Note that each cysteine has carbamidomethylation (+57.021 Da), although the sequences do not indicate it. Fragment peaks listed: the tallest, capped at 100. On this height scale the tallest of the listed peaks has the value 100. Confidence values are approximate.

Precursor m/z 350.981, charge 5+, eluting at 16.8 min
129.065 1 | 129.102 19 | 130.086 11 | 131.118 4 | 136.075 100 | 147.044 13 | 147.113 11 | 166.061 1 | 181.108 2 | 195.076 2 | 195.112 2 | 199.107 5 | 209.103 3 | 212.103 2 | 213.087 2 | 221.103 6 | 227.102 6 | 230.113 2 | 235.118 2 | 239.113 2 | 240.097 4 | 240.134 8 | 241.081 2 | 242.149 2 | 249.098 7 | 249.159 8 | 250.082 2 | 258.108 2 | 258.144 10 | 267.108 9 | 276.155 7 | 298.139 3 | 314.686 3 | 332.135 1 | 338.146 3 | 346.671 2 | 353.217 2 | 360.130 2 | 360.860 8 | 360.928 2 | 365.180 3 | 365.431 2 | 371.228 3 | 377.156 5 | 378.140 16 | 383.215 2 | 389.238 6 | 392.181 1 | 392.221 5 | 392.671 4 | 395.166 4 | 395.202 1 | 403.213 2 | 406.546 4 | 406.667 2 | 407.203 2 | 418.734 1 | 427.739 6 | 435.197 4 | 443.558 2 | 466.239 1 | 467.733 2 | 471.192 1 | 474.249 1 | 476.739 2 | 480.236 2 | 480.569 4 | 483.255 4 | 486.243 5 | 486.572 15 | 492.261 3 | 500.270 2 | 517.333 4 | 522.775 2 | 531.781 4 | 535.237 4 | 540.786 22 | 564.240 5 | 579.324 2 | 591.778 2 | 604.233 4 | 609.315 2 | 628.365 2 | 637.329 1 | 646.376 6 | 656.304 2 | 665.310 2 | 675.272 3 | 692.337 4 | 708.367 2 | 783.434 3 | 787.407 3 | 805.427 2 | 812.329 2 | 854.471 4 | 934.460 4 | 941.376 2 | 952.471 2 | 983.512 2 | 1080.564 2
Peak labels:
147.113  y1
276.155  y2
389.238  y3
517.333  y4
646.376  y5
783.434  y6
392.221  y6++
854.471  y7
427.739  y7++
983.512  y8
492.261  y8++
1080.564  y9
540.786  y9++
360.860  y9+++
609.315  y10++
406.546  y10+++
129.102  y1-H2O
130.086  y1-NH3
258.144  y2-H2O
371.228  y3-H2O
628.365  y5-H2O
314.686  y5-H2O++
383.215  y6-H2O++
418.734  y7-H2O++
483.255  y8-H2O++
531.781  y9-H2O++
249.159  a2
181.108  internal AH-CO
199.107  internal PE-CO
209.103  internal AH
227.102  internal PE
230.113  internal QE-CO
235.118  internal HP
239.113  internal EH-CO
240.097  internal QE-H2O
242.149  internal LQ
249.098  internal EH-H2O
258.108  internal QE
267.108  internal EH
298.139  internal PEA
338.146  internal EAH
377.156  internal QEH-H2O
395.166  internal QEH
395.202  internal HEK
435.197  internal HPEA
466.239  internal AHEK
500.270  internal EKIE
564.240  internal PEAHE
692.337  internal PEAHEK
136.075  immonium Y
Call: YLQEHPEAHEKIEK
P(correct): 99%
Formula: C78H119N21O25; Explained intensity: 68%; Cleavages seen: 10 of 13; Organism: Homo sapiens; Precursor neutral mass: 1749.869 Da

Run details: Sample from Homo sapiens. Digest: trypsin. Fragmentation | HCD.